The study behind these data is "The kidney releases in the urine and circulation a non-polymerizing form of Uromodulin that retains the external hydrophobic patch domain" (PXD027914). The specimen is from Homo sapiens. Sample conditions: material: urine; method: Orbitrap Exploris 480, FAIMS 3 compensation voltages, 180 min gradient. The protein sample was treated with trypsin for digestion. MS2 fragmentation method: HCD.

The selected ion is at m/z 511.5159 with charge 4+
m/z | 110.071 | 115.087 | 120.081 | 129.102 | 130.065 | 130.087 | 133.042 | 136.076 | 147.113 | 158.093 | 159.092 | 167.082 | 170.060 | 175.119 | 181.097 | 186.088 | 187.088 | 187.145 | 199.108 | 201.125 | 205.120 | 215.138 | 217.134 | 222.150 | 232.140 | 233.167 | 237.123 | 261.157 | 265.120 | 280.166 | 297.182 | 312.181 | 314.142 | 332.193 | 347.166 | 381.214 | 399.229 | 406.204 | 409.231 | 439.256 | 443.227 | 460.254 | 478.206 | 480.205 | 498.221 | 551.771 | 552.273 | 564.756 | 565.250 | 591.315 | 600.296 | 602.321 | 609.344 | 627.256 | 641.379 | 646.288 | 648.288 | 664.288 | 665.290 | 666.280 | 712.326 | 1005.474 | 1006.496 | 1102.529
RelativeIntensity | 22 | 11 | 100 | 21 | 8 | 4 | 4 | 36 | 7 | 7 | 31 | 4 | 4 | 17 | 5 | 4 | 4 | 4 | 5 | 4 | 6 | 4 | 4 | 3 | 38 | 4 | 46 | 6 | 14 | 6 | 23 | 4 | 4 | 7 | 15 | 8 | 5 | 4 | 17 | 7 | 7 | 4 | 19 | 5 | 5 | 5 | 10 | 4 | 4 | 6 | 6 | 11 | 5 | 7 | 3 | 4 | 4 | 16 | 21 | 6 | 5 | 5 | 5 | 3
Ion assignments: 120.081 -> Imm-F, 129.102 -> y1-18, 130.087 -> y1-17, 147.113 -> y1, 158.093 -> a2, 186.088 -> b2, 261.157 -> y2, 332.193 -> y3, 443.227 -> y4-17, 460.254 -> y4, 498.221 -> internal PPSSE, 551.771 -> y10^2+, 600.296 -> y11^2+, 1005.474 -> y9, 1102.529 -> y10
Possible identities: {"ANPTVTLFPPSSEELQANK": "90%"}
Modifications: none; Molecular formula: C90H143N23O31; Calculated mass: 2042.0320 Da; Mass error: +1.2 ppm; Explained intensity: 28%; Cleavages seen: 8 of 18; Observed mass: 2042.034 Da; Residues the ladder does not order: A1-N2, P3-F8, S11-L15